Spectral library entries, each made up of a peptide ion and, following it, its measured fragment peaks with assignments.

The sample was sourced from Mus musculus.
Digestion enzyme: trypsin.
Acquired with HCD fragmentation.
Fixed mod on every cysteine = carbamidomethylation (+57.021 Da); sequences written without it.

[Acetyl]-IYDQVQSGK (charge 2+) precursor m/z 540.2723
84.045; 12 imm(Q-NH3)
84.081; 16 imm(K-NH3)
86.097; 70 imm(L/I)
101.071; 9 imm(Q)
102.055; 7
110.072; 19
116.071; 4
120.081; 11
123.117; 5
128.107; 100 a_1
129.102; 21 y_1-H2O
130.086; 9 y_1-NH3
136.076; 30 imm(Y)
143.118; 5
147.112; 13 y_1
171.113; 4
175.120; 24
178.086; 8
183.149; 6
185.092; 4
197.129; 5
201.123; 6
204.135; 6 y_2
207.111; 8
215.139; 7
216.121; 15
226.119; 4
244.093; 9 internal-DQ
245.165; 9
273.158; 11 y_3-H2O
291.169; 46 y_3
301.154; 8 b_2-H2O
302.818; 6
319.164; 5 b_2
401.216; 6 y_4-H2O
402.198; 11 y_4-NH3
419.224; 20 y_4
423.239; 9
424.237; 4
518.293; 14 y_5
523.246; 4
526.306; 6
527.750; 5
562.261; 6
583.789; 4
584.291; 8
584.797; 13
611.315; 7
629.322; 6 y_6-NH3
639.808; 4
642.350; 5
646.352; 11 y_6
648.313; 5
648.812; 10
649.317; 19
705.854; 5
706.360; 7
732.370; 14
746.334; 4
747.330; 5
761.379; 35 y_7
763.374; 7
845.432; 4
924.442; 17 y_8
Reliability: 0.85